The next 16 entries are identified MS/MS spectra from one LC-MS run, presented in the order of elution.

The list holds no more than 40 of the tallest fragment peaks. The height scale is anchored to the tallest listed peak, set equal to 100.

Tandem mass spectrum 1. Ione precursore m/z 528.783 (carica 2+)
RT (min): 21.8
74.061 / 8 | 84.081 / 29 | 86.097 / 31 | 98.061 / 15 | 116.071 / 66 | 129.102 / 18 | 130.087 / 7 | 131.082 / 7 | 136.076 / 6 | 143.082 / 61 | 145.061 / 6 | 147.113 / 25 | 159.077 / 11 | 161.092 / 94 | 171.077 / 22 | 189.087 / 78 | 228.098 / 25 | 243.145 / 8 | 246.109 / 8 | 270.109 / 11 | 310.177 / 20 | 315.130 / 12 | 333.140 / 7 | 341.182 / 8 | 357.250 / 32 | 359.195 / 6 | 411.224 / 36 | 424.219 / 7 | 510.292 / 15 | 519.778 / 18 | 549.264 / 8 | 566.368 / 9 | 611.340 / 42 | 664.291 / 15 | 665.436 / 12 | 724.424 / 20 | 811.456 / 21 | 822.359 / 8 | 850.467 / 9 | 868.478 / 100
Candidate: STGSITVTYK
Match probability: 0.99
Formula: C46H77N11O17; Bond coverage: 8 of 9; Neutral mass: 1055.551 Da; Order taken from the database: S1-T2
Ions assigned: imm(T) at 74.061, imm(K-NH3) at 84.081, imm(L/I) at 86.097, y1-H2O at 129.102, y1-NH3 at 130.087, internal TG-CO at 131.082, imm(Y) at 136.076, internal GS at 145.061, y1 at 147.113, internal TG at 159.077, a2 at 161.092, b2-H2O at 171.077, b2 at 189.087, b3-H2O at 228.098, b3 at 246.109, y2 at 310.177, b4-H2O at 315.130, b4 at 333.140, internal TGSI at 359.195, y3 at 411.224, y4 at 510.292, precursor-H2O 2+ at 519.778, y5 at 611.340, y6 at 724.424, y7 at 811.456, y8-H2O at 850.467, y8 at 868.478

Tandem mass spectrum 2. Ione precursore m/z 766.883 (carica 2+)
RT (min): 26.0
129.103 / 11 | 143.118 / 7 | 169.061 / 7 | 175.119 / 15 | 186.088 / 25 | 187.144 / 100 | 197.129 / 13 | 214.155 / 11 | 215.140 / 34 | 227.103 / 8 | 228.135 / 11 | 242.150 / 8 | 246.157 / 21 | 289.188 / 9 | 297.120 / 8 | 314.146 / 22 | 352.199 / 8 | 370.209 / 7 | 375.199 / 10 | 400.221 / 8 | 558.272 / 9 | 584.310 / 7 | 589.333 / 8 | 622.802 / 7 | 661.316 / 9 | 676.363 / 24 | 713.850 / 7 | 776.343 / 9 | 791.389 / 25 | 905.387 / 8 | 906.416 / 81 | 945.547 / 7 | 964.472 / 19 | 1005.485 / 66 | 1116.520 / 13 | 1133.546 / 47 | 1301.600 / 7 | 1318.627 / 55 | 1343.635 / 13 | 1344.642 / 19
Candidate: TIGQQVDDSTLEAR
Match probability: 0.99
Formula: C62H105N19O26; Bond coverage: 10 of 13; Neutral mass: 1531.751 Da; Order taken from the database: T1-I2, G3-Q4, T10-L11
Ions assigned: y1 at 175.119, internal GQ at 186.088, a2 at 187.144, b2-H2O at 197.129, b2 at 215.140, internal QV at 228.135, y2 at 246.157, internal GQQ at 314.146, y3 at 375.199, b4 at 400.221, y10-H2O 2+ at 558.272, y5 at 589.333, y6 at 676.363, y7 at 791.389, y8 at 906.416, y9 at 1005.485, y10-NH3 at 1116.520, y10 at 1133.546, y12-NH3 at 1301.600, y12 at 1318.627

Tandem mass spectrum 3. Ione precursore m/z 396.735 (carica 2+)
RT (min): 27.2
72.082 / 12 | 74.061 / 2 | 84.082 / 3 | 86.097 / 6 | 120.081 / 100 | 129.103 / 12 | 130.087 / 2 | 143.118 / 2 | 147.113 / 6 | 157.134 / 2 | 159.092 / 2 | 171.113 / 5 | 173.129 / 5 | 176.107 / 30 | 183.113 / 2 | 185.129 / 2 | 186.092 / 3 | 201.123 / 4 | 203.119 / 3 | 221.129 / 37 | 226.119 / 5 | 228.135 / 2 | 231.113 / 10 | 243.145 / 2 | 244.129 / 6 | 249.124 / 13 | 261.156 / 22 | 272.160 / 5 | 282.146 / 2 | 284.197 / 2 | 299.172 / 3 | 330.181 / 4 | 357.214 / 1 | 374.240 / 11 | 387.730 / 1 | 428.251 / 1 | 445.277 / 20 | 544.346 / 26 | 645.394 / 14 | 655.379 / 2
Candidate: FTVALNK
Match probability: 0.99
Formula: C37H61N9O10; Bond coverage: 6 of 6; Neutral mass: 791.455 Da; Order taken from the database: none
Ions assigned: imm(V) at 72.082, imm(T) at 74.061, imm(K-NH3) at 84.082, imm(L/I) at 86.097, imm(F) at 120.081, y1-H2O at 129.103, y1-NH3 at 130.087, internal VA-CO at 143.118, y1 at 147.113, internal AL-CO at 157.134, internal VA at 171.113, internal TV-CO at 173.129, internal TV-H2O at 183.113, internal AL at 185.129, internal TV at 201.123, a2 at 221.129, internal LN at 228.135, b2-H2O at 231.113, y2-H2O at 243.145, y2-NH3 at 244.129, b2 at 249.124, y2 at 261.156, internal TVA at 272.160, internal VAL at 284.197, internal ALN at 299.172, b3-H2O at 330.181, y3-NH3 at 357.214, y3 at 374.240, precursor-H2O 2+ at 387.730, y4-NH3 at 428.251, y4 at 445.277, y5 at 544.346, y6 at 645.394

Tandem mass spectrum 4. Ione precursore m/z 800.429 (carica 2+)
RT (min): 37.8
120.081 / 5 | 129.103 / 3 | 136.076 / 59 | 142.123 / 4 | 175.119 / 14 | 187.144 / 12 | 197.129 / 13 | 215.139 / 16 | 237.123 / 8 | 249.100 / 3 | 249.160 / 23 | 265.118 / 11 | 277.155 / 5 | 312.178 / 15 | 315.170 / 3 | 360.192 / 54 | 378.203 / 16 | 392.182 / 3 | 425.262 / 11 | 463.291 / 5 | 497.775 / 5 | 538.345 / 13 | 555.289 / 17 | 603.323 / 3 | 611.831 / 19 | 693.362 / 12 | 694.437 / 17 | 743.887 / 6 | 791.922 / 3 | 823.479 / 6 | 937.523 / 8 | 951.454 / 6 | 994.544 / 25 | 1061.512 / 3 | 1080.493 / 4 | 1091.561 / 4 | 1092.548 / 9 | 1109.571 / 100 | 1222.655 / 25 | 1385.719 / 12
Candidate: ITYIDGNEGVLLHR
Match probability: 0.99
Formula: C71H114N20O22; Bond coverage: 12 of 13; Neutral mass: 1598.843 Da; Order taken from the database: G9-V10
Ions assigned: imm(Y) at 136.076, y1 at 175.119, a2 at 187.144, b2-H2O at 197.129, b2 at 215.139, internal TY-CO at 237.123, internal YI-CO at 249.160, internal TY at 265.118, internal YI at 277.155, y2 at 312.178, b3-H2O at 360.192, b3 at 378.203, internal YID at 392.182, y3 at 425.262, y9 2+ at 497.775, y4 at 538.345, y10 2+ at 555.289, y11-NH3 2+ at 603.323, y11 2+ at 611.831, y12 2+ at 693.362, y6 at 694.437, y13 2+ at 743.887, precursor-NH3 2+ at 791.922, y7 at 823.479, y8 at 937.523, y9 at 994.544, y10-H2O at 1091.561, y10-NH3 at 1092.548, y10 at 1109.571, y11 at 1222.655, y12 at 1385.719

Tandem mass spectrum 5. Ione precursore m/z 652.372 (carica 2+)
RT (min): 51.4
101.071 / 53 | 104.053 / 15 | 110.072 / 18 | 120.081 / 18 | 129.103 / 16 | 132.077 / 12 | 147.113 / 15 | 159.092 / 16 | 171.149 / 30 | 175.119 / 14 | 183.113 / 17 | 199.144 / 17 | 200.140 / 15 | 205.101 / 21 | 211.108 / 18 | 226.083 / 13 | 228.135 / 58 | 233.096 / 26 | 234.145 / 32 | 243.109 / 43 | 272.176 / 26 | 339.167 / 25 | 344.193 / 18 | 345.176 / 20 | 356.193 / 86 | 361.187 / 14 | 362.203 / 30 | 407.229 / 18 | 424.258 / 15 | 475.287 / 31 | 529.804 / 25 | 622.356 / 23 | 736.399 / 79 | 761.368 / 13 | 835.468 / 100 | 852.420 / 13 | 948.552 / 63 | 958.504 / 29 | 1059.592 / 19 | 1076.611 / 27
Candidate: INQLVNFLQSK
Match probability: 0.99
Formula: C59H98N16O17; Bond coverage: 9 of 10; Neutral mass: 1302.729 Da; Order taken from the database: I1-N2
Ions assigned: imm(Q) at 101.071, imm(F) at 120.081, y1-H2O at 129.103, y1 at 147.113, a2 at 200.140, b2-NH3 at 211.108, b2 at 228.135, y2 at 234.145, internal NQ at 243.109, b3-NH3 at 339.167, y3-H2O at 344.193, y3-NH3 at 345.176, b3 at 356.193, internal VNF at 361.187, y3 at 362.203, y4 at 475.287, y9-H2O 2+ at 529.804, y5 at 622.356, y6 at 736.399, y7 at 835.468, y8 at 948.552, y9-NH3 at 1059.592, y9 at 1076.611

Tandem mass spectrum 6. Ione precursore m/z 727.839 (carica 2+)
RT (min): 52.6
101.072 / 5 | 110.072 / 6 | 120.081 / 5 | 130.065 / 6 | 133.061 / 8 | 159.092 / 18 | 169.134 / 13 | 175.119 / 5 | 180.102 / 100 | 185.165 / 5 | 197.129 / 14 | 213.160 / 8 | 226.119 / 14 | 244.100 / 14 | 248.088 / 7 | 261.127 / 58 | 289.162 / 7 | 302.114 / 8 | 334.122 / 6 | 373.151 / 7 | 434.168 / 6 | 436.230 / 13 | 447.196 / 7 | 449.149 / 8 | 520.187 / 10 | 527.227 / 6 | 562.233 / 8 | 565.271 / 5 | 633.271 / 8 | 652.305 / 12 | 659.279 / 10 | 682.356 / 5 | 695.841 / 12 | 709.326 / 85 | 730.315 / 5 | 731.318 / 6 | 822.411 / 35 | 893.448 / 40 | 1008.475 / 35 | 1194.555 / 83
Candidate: LM(ox)WDAIGSEFGGR
Match probability: 0.99
Formula: C64H95N17O20S; Bond coverage: 10 of 12; Neutral mass: 1453.663 Da; Order taken from the database: L1-M2
Ions assigned: imm(F) at 120.081, imm(W) at 159.092, y1 at 175.119, b2-CH4SO at 197.129, b2 at 261.127, y3 at 289.162, internal WD at 302.114, internal M(ox)W at 334.122, internal WDA at 373.151, y4 at 436.230, internal M(ox)WD at 449.149, internal M(ox)WDA at 520.187, b4 at 562.233, y5 at 565.271, b5 at 633.271, y6 at 652.305, b6-CH4SO at 682.356, precursor-CH4SO 2+ at 695.841, y7 at 709.326, y8 at 822.411, y9 at 893.448, y10 at 1008.475, y11 at 1194.555

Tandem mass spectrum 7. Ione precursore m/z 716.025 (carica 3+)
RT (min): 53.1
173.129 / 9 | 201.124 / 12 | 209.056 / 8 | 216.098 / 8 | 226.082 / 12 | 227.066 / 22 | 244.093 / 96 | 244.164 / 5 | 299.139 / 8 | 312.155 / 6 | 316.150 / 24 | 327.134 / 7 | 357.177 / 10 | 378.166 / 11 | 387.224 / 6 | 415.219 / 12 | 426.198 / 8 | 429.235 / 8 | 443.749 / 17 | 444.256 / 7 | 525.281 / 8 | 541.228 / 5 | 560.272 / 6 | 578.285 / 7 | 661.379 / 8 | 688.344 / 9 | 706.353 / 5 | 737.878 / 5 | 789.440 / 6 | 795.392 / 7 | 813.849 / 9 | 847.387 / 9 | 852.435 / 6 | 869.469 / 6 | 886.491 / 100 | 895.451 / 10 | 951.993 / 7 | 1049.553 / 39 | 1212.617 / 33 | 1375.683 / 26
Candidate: DQLSLDVYYYPQNFRPK
Match probability: 0.99
Formula: C100H144N24O29; Bond coverage: 11 of 16; Neutral mass: 2145.053 Da; Order taken from the database: D1-Q2, S4-L5, N13-R15, P16-K17
Ions assigned: internal LS-CO at 173.129, internal LS at 201.124, a2 at 216.098, b2-H2O at 226.082, b2-NH3 at 227.066, b2 at 244.093, y2 at 244.164, internal YY-CO at 299.139, internal SLD at 316.150, internal YY at 327.134, b3 at 357.177, internal DVY at 378.166, internal SLDV at 415.219, b4-H2O at 426.198, internal LSLD at 429.235, y7 2+ at 443.749, y7 2+ M+1 at 444.256, y8 2+ at 525.281, internal DVYY at 541.228, y5 at 661.379, y10 2+ at 688.344, y11 2+ at 737.878, y6 at 789.440, y12 2+ at 795.392, y7-NH3 at 869.469, y7 at 886.491, y14 2+ at 895.451, y15 2+ at 951.993, y8 at 1049.553, y9 at 1212.617, y10 at 1375.683

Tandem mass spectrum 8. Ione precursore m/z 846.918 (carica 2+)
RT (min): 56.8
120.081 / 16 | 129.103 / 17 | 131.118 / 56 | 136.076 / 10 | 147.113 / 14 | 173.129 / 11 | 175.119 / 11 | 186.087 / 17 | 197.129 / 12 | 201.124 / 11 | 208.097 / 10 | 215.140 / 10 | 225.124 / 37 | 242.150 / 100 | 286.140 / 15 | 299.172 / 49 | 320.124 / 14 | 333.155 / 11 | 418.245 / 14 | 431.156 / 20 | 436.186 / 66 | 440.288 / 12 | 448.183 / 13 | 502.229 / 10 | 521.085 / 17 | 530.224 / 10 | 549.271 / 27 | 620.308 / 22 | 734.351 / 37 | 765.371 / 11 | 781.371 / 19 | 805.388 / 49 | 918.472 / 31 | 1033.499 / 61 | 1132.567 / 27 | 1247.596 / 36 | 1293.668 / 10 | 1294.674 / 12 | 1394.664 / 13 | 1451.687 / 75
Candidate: IQGFDVDLANAIC(cam)EK
Match probability: 0.99
Formula: C73H117N19O25S; Bond coverage: 12 of 14; Neutral mass: 1691.821 Da; Order taken from the database: I1-Q2, C13-E14
Ions assigned: imm(F) at 120.081, y1-H2O at 129.103, y1 at 147.113, internal QG at 186.087, b2-NH3 at 225.124, b2 at 242.150, b3 at 299.172, internal GFD at 320.124, internal QGF at 333.155, y3 at 436.186, internal QGFD at 448.183, y4 at 549.271, y5 at 620.308, y6 at 734.351, y14-H2O 2+ at 781.371, y7 at 805.388, y8 at 918.472, y9 at 1033.499, y10 at 1132.567, y11 at 1247.596, y12 at 1394.664, y13 at 1451.687

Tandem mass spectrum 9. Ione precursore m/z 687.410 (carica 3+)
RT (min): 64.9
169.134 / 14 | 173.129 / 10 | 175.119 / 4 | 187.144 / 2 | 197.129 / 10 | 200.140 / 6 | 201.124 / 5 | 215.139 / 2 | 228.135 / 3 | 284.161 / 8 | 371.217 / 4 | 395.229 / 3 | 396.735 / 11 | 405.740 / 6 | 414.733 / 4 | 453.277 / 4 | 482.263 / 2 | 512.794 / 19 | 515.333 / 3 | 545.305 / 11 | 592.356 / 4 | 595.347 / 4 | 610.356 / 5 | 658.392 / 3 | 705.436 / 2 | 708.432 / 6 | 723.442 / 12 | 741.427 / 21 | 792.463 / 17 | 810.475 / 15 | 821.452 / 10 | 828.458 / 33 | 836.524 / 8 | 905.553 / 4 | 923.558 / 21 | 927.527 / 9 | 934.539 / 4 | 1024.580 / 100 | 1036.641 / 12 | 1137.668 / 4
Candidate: SIKPPSISLLPVSPEQLVR
Match probability: 0.99
Formula: C94H162N24O27; Bond coverage: 11 of 18; Neutral mass: 2059.208 Da; Order taken from the database: S1-I2, K3-S6, P14-E15, Q16-V18
Ions assigned: internal PV-CO at 169.134, a2 at 173.129, y1 at 175.119, internal PV at 197.129, b2 at 201.124, internal PVS at 284.161, y6 2+ at 371.217, internal PPSI at 395.229, b8-H2O 2+ at 396.735, b8 2+ at 405.740, y7 2+ at 414.733, b9-H2O 2+ at 453.277, internal PPSIS at 482.263, y9 2+ at 512.794, y4 at 515.333, internal PPSISL at 595.347, b6 at 610.356, b7-H2O at 705.436, b7 at 723.442, y6 at 741.427, b8-H2O at 792.463, b8 at 810.475, y7 at 828.458, b9-H2O at 905.553, b9 at 923.558, y8 at 927.527, y9 at 1024.580, b10 at 1036.641, y10 at 1137.668
Apparently also in the isolation window: NIIESNVTSGLIYLPSSVR [z=3] - b2 at 228.135, y5 at 545.305, y6 at 658.392, y7 at 821.452, y8 at 934.539

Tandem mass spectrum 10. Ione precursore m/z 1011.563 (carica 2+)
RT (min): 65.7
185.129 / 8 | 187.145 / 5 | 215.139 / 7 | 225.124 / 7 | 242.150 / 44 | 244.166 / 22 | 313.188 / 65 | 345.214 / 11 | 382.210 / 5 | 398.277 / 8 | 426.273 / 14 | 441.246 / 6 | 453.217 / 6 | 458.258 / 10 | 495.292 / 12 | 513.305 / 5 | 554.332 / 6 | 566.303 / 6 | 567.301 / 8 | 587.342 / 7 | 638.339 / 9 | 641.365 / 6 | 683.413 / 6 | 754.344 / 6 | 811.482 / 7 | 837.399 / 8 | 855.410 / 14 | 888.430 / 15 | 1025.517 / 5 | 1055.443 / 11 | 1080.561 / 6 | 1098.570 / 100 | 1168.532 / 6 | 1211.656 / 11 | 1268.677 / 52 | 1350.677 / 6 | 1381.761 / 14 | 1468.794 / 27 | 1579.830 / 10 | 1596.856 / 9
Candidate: LQALQSLGLPIGEDELTPK
Match probability: 0.99
Formula: C90H152N22O30; Bond coverage: 12 of 18; Neutral mass: 2021.111 Da; Order taken from the database: L1-Q2, P10-I11, G12-D14, E15-L16, P18-K19
Ions assigned: internal AL at 185.129, internal LT-CO at 187.145, internal LT at 215.139, b2-NH3 at 225.124, b2 at 242.150, y2 at 244.166, b3 at 313.188, y3 at 345.214, a4 at 398.277, b4 at 426.273, internal QALQ at 441.246, b5 at 554.332, y5 at 587.342, b6 at 641.365, y8 at 888.430, y10-H2O at 1080.561, y10 at 1098.570, y11 at 1211.656, y12 at 1268.677, y13 at 1381.761, y14 at 1468.794, y15-NH3 at 1579.830, y15 at 1596.856

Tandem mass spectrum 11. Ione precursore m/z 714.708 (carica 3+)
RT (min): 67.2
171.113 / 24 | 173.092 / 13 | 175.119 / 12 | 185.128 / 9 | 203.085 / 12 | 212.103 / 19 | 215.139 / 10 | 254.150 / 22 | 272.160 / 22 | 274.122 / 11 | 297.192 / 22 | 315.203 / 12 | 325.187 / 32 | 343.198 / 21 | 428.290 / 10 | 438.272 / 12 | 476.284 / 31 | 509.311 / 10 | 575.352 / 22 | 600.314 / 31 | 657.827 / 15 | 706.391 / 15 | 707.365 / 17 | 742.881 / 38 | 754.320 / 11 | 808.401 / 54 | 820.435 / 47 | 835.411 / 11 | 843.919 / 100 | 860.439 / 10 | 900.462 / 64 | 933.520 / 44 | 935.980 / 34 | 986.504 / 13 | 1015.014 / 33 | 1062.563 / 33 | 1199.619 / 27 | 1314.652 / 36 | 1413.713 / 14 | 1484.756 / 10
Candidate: LGTALAMAVDHEINMVSLTR
Match probability: 0.99
Formula: C91H156N26O29S2; Bond coverage: 17 of 19; Neutral mass: 2141.102 Da; Order taken from the database: S17-T19
Ions assigned: b2 at 171.113, internal TA at 173.092, y1 at 175.119, internal AL at 185.128, internal AM at 203.085, internal LT at 215.139, b3-H2O at 254.150, b3 at 272.160, internal AMA at 274.122, a4 at 315.203, b4-H2O at 325.187, b4 at 343.198, b5-H2O at 438.272, y4 at 476.284, b6-H2O at 509.311, y5 at 575.352, y10 2+ at 600.314, y11 2+ at 657.827, y6 at 706.391, y12 2+ at 707.365, y13 2+ at 742.881, y14 2+ at 808.401, y7 at 820.435, y15-NH3 2+ at 835.411, y15 2+ at 843.919, y16 2+ at 900.462, y8 at 933.520, y17 2+ at 935.980, y18 2+ at 986.504, y19 2+ at 1015.014, y9 at 1062.563, y10 at 1199.619, y11 at 1314.652, y12 at 1413.713, y13 at 1484.756

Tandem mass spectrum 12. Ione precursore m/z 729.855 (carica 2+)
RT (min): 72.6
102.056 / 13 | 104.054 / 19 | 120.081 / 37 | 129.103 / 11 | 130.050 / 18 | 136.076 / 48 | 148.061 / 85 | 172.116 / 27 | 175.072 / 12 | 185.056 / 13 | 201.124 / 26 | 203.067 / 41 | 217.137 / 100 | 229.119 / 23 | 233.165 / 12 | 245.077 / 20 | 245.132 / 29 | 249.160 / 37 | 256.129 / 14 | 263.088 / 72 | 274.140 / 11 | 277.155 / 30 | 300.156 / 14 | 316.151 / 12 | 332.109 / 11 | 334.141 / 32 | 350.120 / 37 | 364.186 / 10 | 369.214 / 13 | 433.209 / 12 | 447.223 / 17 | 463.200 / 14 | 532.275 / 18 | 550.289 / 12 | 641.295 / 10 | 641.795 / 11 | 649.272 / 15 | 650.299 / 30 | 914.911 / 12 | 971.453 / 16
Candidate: YLSSVLFADLSDE
Match probability: 0.99
Formula: C66H99N13O24; Bond coverage: 8 of 12; Neutral mass: 1457.695 Da; Order taken from the database: Y1-L2, S4-V5, L6-F7, A8-D9
Ions assigned: imm(E) at 102.056, imm(F) at 120.081, y1-H2O at 130.050, imm(Y) at 136.076, y1 at 148.061, internal SS at 175.072, internal SD-H2O at 185.056, internal LS at 201.124, internal SD at 203.067, internal DL at 229.119, y2-H2O at 245.077, a2 at 249.160, internal SSV-H2O at 256.129, y2 at 263.088, internal SSV at 274.140, b2 at 277.155, internal ADL at 300.156, internal DLS at 316.151, y3-H2O at 332.109, internal FAD at 334.141, y3 at 350.120, b3 at 364.186, b4-H2O at 433.209, internal LFAD at 447.223, y4 at 463.200, b5-H2O at 532.275, b5 at 550.289, y6 at 649.272

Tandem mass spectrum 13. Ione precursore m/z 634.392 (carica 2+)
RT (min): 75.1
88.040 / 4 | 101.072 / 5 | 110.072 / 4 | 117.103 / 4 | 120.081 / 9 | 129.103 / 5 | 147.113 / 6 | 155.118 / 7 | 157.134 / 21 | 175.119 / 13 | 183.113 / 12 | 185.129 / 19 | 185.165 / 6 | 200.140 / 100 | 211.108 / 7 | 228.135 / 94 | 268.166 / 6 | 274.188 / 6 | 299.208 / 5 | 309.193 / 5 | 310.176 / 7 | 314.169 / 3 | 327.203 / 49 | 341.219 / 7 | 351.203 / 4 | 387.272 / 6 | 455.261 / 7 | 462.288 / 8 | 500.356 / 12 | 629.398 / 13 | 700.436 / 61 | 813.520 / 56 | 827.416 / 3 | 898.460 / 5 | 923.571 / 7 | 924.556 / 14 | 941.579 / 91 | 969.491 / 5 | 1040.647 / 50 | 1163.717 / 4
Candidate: NLVQIAELIVR
Match probability: 0.99
Formula: C57H102N16O16; Bond coverage: 9 of 10; Neutral mass: 1266.769 Da; Order taken from the database: N1-L2
Ions assigned: imm(Q) at 101.072, internal IA-CO at 157.134, y1 at 175.119, internal IA at 185.129, a2 at 200.140, b2-NH3 at 211.108, b2 at 228.135, y2 at 274.188, a3 at 299.208, b3-H2O at 309.193, b3-NH3 at 310.176, internal IAE at 314.169, b3 at 327.203, internal LVQ at 341.219, y3 at 387.272, b4 at 455.261, y8-H2O 2+ at 462.288, y4 at 500.356, y5 at 629.398, y6 at 700.436, y7 at 813.520, y8-H2O at 923.571, y8-NH3 at 924.556, y8 at 941.579, y9 at 1040.647

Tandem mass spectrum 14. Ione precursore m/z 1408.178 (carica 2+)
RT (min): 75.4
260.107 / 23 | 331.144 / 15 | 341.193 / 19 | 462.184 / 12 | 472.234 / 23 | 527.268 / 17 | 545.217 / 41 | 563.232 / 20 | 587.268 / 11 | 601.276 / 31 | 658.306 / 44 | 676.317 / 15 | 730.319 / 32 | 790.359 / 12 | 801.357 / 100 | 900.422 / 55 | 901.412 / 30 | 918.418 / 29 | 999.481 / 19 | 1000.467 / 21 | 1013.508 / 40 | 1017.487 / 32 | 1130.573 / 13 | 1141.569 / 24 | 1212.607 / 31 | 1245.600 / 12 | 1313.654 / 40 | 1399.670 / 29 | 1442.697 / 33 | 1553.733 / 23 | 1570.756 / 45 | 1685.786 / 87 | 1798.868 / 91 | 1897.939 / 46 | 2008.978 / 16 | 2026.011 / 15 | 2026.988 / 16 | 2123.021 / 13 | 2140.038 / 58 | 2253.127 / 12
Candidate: MGAMATINQVIDQETAQLVAEEMGHK
Match probability: 0.98
Formula: C117H195N33O41S3; Bond coverage: 20 of 25; Neutral mass: 2814.341 Da; Order taken from the database: M1-A3, M4-A5, G24-K26
Ions assigned: b3 at 260.107, internal GAMA at 331.144, y3 at 341.193, b5 at 462.184, y4 at 472.234, b6-H2O at 545.217, b6 at 563.232, y5 at 601.276, b7-H2O at 658.306, b7 at 676.317, y6 at 730.319, b8 at 790.359, y7 at 801.357, y8 at 900.422, y8 M+1 at 901.412, b9 at 918.418, b10-H2O at 999.481, b10-NH3 at 1000.467, y9 at 1013.508, b10 at 1017.487, b11 at 1130.573, y10 at 1141.569, y11 at 1212.607, b12 at 1245.600, y12 at 1313.654, precursor-NH3 2+ at 1399.670, y13 at 1442.697, y14-NH3 at 1553.733, y14 at 1570.756, y15 at 1685.786, y16 at 1798.868, y17 at 1897.939, y18-NH3 at 2008.978, y18 at 2026.011, y18 M+1 at 2026.988, y19-NH3 at 2123.021, y19 at 2140.038, y20 at 2253.127

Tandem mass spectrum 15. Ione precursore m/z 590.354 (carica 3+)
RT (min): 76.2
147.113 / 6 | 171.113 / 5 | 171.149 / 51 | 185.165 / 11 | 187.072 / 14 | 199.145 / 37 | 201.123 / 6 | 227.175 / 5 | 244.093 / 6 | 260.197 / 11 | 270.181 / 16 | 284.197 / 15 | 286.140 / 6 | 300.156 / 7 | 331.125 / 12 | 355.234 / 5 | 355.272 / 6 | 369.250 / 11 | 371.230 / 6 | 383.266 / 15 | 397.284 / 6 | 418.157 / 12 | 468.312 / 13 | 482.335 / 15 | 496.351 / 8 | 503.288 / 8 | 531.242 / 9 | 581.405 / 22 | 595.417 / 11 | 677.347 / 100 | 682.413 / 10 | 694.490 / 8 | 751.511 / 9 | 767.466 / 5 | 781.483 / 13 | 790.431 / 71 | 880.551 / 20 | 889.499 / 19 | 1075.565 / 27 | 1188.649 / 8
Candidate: VVVGLLLGEVISSNELK
Match probability: 0.99
Formula: C80H141N19O25; Bond coverage: 11 of 16; Neutral mass: 1768.040 Da; Order taken from the database: V3-G4, N14-E15
Ions assigned: y1 at 147.113, internal GL at 171.113, a2 at 171.149, internal GE at 187.072, b2 at 199.145, internal IS at 201.123, internal LL at 227.175, internal NE at 244.093, y2 at 260.197, internal VGL at 270.181, internal GLL at 284.197, internal GEV at 286.140, internal LGE at 300.156, internal SNE at 331.125, b4 at 355.234, internal VVGL at 369.250, y3-H2O at 371.230, internal VGLL at 383.266, internal GLLL at 397.284, internal SSNE at 418.157, y4 at 503.288, b6 at 581.405, y6 at 677.347, b7 at 694.490, b8 at 751.511, y7 at 790.431, b9 at 880.551, y8 at 889.499, y10 at 1075.565, y11 at 1188.649

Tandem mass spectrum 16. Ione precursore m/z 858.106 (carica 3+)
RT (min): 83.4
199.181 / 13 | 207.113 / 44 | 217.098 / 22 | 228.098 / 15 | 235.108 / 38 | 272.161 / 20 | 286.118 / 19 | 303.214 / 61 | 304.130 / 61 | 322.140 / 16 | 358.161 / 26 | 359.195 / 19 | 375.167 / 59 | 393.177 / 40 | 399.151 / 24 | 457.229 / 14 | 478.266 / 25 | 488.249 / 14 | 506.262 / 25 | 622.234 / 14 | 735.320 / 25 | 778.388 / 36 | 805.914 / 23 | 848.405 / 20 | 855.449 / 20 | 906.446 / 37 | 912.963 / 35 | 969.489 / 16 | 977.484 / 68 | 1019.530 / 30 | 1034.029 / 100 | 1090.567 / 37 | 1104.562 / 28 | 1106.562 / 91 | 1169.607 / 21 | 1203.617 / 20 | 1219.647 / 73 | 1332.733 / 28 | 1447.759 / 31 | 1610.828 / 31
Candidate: FSSAIIEDVYDILSLQSC(cam)LDKR
Match probability: 0.99
Formula: C113H182N28O38S; Bond coverage: 16 of 21; Neutral mass: 2571.296 Da; Order taken from the database: F1-S2, S17-D20, K21-R22
Ions assigned: a2 at 207.113, b2-H2O at 217.098, b2 at 235.108, internal SAI at 272.161, y2 at 303.214, b3-H2O at 304.130, b3 at 322.140, internal IED at 358.161, internal SSAI at 359.195, b4-H2O at 375.167, b4 at 393.177, internal IEDV at 457.229, a5 at 478.266, b5-H2O at 488.249, b5 at 506.262, y6 at 778.388, y13 2+ at 805.914, y14 2+ at 855.449, y7 at 906.446, y15 2+ at 912.963, y16 2+ at 977.484, y8 at 1019.530, y17 2+ at 1034.029, y18 2+ at 1090.567, y9 at 1106.562, y20 2+ at 1169.607, y10 at 1219.647, y11 at 1332.733, y12 at 1447.759, y13 at 1610.828

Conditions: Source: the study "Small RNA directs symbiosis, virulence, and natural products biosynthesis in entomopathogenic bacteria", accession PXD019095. The sample is from Photorhabdus laumondii. The proteins underwent trypsin digestion. Tandem mass spectra were obtained on Q Exactive.